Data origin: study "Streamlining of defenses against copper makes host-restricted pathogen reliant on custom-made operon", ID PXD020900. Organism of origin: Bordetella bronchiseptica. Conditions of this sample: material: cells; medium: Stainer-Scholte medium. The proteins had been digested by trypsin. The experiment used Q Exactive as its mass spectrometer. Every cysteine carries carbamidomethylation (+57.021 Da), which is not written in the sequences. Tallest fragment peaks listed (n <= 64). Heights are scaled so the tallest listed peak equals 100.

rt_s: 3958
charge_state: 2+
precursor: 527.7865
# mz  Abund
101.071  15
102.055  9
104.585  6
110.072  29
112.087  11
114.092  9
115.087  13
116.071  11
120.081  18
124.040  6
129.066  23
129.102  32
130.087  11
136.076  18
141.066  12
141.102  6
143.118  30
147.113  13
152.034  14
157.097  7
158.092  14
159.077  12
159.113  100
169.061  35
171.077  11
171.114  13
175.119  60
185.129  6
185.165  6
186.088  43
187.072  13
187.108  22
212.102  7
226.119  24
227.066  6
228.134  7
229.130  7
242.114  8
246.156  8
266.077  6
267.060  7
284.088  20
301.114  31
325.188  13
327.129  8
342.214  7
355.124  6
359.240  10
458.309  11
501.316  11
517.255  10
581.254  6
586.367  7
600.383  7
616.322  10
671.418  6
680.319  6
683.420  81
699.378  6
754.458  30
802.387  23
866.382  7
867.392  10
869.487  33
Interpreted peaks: 175.119 (y1 +R) | 246.156 (y2 +A) | 359.240 (y3 +I) | 458.309 (y4 +V) | 586.367 (y5 +Q) | 683.420 (y6 +P) | 342.214 (y6++) | 754.458 (y7 +A) | 869.487 (y8 +D) | 186.088 (b2 +GQ) | 301.114 (b3 +D) | 229.130 (y2-NH3) | 169.061 (b2-NH3) | 284.088 (b3-NH3) | 355.124 (b4-NH3) | 158.092 (a2) | 325.188 (int. PQV) | 101.071 (immonium Q) | 112.087 (immonium R-NH3)
Match: GQDAPQVIAR (high)
Modifications: none; Formula: C44H75N15O15; Calculated monoisotopic mass: 1053.5567 Da; Share of listed intensity explained: 41%; Bonds covered: 8 of 9; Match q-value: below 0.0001; From protein: Guanylate kinase (gmk, Q7WI80); Location: 144-153; Taxon: Bordetella bronchiseptica